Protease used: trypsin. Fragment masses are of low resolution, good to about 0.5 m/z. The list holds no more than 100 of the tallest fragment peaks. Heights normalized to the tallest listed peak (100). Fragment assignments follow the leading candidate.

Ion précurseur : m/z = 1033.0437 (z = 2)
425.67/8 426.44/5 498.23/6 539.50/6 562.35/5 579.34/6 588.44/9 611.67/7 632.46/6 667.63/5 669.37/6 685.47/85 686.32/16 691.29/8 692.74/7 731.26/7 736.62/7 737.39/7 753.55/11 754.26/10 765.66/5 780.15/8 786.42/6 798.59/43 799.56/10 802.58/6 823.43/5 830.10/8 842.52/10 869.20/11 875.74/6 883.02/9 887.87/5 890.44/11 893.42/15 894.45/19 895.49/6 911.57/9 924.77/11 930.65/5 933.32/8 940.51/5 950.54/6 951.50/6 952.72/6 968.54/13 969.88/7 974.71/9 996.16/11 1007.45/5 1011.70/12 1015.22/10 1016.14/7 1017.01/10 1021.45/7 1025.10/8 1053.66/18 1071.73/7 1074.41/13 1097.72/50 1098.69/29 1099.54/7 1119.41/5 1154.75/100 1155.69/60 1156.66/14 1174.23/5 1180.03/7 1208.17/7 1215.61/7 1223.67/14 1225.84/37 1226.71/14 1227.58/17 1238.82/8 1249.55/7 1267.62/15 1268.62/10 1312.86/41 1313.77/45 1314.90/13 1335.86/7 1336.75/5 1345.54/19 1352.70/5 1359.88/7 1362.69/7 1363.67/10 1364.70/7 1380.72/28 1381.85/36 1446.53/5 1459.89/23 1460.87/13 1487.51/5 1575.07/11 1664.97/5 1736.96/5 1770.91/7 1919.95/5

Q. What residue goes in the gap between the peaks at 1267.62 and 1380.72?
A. That is a gap of 113.10, so it matches leucine or isoleucine (L/I) (residue mass 113.08).

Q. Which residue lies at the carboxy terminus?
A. K, lysine.

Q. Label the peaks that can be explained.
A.
* 588.44 = y5
* 685.47 = y6 +P
* 798.59 = y7 +L
* 1097.72 = y10 +PAM
* 1154.75 = y11 +G
* 1225.84 = y12 +A
* 1312.86 = y13 +S
* 1459.89 = y14 +F
* 1736.96 = y16 +YN
* 869.20 = y16^2+
* 753.55 = b6
* 968.54 = b9 +SAG
* 1267.62 = b12 +PAM
* 1380.72 = b13 +L
* 823.43 = b7-NH3
* 893.42 = b8-H2O
* 894.45 = b8-NH3
* 950.54 = b9-H2O
* 1362.69 = b13-H2O
* 1363.67 = b13-NH3
* 940.51 = a9
* 1352.70 = a13
* 911.57 = b8 or y8-H2O
* 686.32 = y6 isotope
* 799.56 = y7 isotope
* 895.49 = b8-NH3 isotope
* 1098.69 = y10 isotope
* 1155.69 = y11 isotope
* 1226.71 = y12 isotope
* 1268.62 = b12 isotope
* 1364.70 = b13-NH3 isotope
* 1460.87 = y14 isotope

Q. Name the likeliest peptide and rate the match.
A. SQIYNFSAGPAMLPTQVLK
Chance of being right: 99%

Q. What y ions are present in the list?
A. y5, y6, y7, y10, y11, y12, y13, y14 and y16.